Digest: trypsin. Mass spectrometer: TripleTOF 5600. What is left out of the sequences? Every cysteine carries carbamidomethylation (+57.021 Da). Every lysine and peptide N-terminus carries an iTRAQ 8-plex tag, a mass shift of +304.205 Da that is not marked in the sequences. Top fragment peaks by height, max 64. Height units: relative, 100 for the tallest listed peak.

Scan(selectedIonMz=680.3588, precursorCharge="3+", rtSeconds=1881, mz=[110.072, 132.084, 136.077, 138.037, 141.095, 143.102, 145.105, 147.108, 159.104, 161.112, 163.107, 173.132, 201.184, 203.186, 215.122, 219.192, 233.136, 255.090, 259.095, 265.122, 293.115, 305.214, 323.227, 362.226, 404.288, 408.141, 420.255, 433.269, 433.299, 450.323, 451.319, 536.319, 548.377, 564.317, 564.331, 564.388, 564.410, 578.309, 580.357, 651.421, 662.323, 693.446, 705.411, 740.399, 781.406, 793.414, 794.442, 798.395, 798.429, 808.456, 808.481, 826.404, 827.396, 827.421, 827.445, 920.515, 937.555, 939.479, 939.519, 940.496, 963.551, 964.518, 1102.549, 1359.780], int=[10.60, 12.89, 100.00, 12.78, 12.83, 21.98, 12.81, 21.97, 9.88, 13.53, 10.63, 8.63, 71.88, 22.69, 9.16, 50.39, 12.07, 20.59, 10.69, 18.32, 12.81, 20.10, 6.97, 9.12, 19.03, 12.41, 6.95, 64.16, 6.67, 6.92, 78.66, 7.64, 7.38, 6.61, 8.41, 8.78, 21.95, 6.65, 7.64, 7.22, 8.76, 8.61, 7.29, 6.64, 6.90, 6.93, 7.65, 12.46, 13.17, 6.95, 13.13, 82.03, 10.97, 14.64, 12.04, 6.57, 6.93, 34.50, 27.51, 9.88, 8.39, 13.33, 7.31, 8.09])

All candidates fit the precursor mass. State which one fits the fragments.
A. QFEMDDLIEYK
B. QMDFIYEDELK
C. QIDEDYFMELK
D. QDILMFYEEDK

B
Matched fragment ions of the b and y series: 2 for A, 9 for B, 4 for C and 2 for D.

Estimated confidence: secure, 99%
Identified fragments: Y immonium 136.077; intact tag 305.214; internal-YED 408.141; b1 433.269; y1 451.319; a2 536.319; b2 564.317; y2 564.410; b3-NH3 662.323; y3 693.446; y4 808.481; b4 826.404; b5 939.479; b6 1102.549